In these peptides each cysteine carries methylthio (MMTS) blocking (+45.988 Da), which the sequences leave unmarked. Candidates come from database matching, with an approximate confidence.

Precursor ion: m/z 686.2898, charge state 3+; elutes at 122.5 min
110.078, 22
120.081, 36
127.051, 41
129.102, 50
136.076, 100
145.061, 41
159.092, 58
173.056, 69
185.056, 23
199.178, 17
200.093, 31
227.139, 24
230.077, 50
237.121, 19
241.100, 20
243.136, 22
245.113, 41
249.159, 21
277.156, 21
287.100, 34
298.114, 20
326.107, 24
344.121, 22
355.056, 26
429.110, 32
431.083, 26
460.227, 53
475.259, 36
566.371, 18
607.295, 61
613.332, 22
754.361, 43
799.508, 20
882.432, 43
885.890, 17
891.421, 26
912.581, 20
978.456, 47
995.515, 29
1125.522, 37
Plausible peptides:
1. N[Deamidated]GGGGGDMGDIFSHFFGGGGGR: probable
PTMs: deamidation on N1 | Formula: C87H121N27O30S | Monoisotopic mass: 2055.8493 Da | Mass error: -0.9 ppm | Explained intensity: 41% | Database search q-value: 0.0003 | Measured neutral mass: 2055.848 Da | Order not fixed by the main ion series: N1-G2, G6-I11, G17-R22
Ions assigned:
110.078, 22 (?)
120.081, 36 (immonium F)
127.051, 41 (?)
129.102, 50 (?)
136.076, 100 (?)
145.061, 41 (a2+)
159.092, 58 (?)
173.056, 69 (b2+)
185.056, 23 (?)
199.178, 17 (?)
200.093, 31 (?)
227.139, 24 (?)
230.077, 50 (b3+)
237.121, 19 (?)
241.100, 20 (?)
243.136, 22 (?)
245.113, 41 (?)
249.159, 21 (?)
277.156, 21 (?)
287.100, 34 (b4+)
298.114, 20 (?)
326.107, 24 (b5-H2O+)
344.121, 22 (b5+)
355.056, 26 (?)
429.110, 32 (?)
431.083, 26 (?)
460.227, 53 (y6+)
475.259, 36 (?)
566.371, 18 (?)
607.295, 61 (y7+)
613.332, 22 (?)
754.361, 43 (y8+)
799.508, 20 (?)
882.432, 43 (?)
885.890, 17 (y18++)
891.421, 26 (y9+)
912.581, 20 (?)
978.456, 47 (y10+)
995.515, 29 (?)
1125.522, 37 (y11+)

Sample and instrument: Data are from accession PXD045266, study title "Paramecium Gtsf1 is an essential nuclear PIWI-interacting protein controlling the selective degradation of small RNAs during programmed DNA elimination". The biological source of the sample is Paramecium triaurelia. The sample: strain: 51; material: whole cells; time: about 1.5 h before onset of autogamy; extract: anti-FLAG immunoprecipitation. Protein cleavage by trypsin. MS/MS acquired on LTQ Orbitrap Elite.